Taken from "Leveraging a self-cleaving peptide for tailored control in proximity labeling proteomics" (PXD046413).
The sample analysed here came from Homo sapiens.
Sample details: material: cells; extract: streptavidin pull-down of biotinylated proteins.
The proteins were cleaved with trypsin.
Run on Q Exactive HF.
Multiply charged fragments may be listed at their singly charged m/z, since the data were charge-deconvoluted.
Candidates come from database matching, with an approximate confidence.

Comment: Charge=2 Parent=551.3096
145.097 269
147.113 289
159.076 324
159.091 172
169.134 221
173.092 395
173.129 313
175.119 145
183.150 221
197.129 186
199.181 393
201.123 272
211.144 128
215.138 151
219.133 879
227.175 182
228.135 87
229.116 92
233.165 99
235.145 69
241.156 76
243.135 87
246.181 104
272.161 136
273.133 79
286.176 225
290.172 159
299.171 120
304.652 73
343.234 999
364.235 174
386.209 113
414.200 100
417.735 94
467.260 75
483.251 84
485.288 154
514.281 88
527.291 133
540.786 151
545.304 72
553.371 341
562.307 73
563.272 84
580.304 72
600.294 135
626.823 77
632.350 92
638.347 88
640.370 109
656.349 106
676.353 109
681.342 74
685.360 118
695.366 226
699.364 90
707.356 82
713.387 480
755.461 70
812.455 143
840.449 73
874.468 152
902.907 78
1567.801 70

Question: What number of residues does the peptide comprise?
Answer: Residue count: 12.

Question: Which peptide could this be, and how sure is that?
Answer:
1) TALLDAAGVASL (confidence 99%)

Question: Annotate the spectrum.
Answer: 145.097: a2 | 173.092: b2 | 201.123: y2-H2O | 219.133: y2 | 228.135: int AGV | 272.161: y3-H2O | 286.176: b3 | 290.172: y3 | 299.171: int AAGV | 514.281: b5 | 638.347: b7-H2O | 656.349: b7 | 685.360: y8-H2O | 695.366: b8-H2O | 713.387: b8 | 812.455: b9